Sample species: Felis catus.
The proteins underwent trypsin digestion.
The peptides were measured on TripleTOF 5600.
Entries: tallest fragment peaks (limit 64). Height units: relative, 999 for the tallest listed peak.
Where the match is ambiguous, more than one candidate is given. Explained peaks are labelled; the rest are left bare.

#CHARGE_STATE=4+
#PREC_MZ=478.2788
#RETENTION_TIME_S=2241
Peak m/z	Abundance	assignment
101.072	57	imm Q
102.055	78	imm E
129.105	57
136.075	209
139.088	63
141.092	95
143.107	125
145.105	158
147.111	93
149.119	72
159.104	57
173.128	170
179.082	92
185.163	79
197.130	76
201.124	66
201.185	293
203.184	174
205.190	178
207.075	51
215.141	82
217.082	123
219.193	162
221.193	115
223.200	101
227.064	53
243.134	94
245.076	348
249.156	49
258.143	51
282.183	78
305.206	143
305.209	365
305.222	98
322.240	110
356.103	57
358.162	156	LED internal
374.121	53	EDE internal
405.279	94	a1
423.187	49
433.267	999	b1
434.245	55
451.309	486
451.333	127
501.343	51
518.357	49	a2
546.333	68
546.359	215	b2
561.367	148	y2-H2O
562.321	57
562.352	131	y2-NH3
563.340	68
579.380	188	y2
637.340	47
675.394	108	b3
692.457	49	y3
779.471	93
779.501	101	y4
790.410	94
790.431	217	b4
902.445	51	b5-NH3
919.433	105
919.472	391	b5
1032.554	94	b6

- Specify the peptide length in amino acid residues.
  It has 11 residues.

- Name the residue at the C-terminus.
  K (lysine).

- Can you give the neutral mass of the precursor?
  1909.086 Da [(m/z − 1.00728) × 4].

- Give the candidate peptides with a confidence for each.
  (itraq8)-QLEDELVSLQK(itraq8) - almost certain, 99%

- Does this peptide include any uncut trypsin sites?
  Zero missed sites.

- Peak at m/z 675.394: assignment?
  m/z 675.394 corresponds to b3, i.e. the first 3 residues (QLE), charge 1+.

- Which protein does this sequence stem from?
  Tropomyosin 1 (TPM1, A0ABI7YUZ4), residues 38 to 48.

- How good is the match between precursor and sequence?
  The calculated value is m/z 478.2818, and the resulting error is -6.3 ppm.